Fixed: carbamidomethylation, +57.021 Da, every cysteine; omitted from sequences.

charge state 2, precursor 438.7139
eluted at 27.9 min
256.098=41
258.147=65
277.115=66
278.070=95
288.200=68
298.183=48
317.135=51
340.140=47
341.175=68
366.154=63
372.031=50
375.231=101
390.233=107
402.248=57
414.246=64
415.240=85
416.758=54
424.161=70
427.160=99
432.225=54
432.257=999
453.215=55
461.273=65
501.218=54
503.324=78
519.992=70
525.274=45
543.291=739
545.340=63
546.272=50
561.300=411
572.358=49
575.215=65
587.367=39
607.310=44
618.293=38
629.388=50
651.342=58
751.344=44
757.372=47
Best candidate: [Gln->pyro-Glu]-QGFEGSLR, very strong, 98%
Mods: cyclisation to pyroglutamate on the N-terminus
Formula: C38H57N11O13
Precursor error: -0.6 ppm
Bond coverage: 4 of 7
From protein: 25 kDa outer-membrane immunogenic protein (omp25, Q44664)
Residues: 113-120
Observed mass: 875.413 Da
Residues whose order the peaks leave open: Q1-F3, L7-R8
Assigned peaks:
258.15 internal GSL
288.20 y2
375.23 y3
414.25 y4-18
427.16 b4-18
432.26 y4
543.29 y5-18
561.30 y5

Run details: Species sampled: Brucella abortus. Proteins were proteolysed with trypsin. Acquisition instrument: timsTOF Pro.